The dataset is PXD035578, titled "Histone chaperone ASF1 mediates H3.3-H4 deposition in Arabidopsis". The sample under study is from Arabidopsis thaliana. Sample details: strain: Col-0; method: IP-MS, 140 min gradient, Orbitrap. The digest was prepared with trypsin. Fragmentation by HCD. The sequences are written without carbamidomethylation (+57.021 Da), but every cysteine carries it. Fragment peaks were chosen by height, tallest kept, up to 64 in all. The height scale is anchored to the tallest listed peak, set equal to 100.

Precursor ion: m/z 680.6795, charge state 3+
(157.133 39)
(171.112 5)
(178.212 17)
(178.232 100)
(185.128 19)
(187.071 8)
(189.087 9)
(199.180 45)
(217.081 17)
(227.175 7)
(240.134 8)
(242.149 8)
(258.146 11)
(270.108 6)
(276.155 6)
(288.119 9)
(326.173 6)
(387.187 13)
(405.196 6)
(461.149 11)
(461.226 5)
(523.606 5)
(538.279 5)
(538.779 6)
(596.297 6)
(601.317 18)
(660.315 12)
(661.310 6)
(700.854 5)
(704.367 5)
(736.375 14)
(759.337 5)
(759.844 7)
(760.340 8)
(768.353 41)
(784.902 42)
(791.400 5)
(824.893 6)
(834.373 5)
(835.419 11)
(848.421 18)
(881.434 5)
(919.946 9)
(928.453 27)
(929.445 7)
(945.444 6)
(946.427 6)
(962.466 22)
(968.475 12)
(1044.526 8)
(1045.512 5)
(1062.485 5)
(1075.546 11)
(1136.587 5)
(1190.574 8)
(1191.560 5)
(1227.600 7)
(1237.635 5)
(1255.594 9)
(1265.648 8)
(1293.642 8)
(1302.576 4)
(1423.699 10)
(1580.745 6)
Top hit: ALGETPAAERPASSTPVEEK, 99%
Formula: C86H142N24O33
Error: -0.2 ppm
Matched intensity: 36%
Bonds covered: 10 of 19
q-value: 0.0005
Observed mass: 2039.017 Da
Cleavage: one end was not made by the enzyme
Order not shown by the fragments: A1-L2, A8-R10, P11-T15, P16-V17, E19-K20
What each peak is: 157.133 a2, 185.128 b2, 240.134 int(PAA), 242.149 b3, 258.146 y2-H2O, 270.108 int(GET-H2O), 276.155 y2, 288.119 int(GET), 387.187 y3-H2O, 405.196 y3, 538.279 b11-H2O++, 538.779 b11-H2O++ iso1, 601.317 y5, 700.854 y13++, 736.375 y14++, 784.902 y15++, 835.419 y16++, 919.946 y18-NH3++, 928.453 y18++, 1044.526 y10, 1075.546 b11-H2O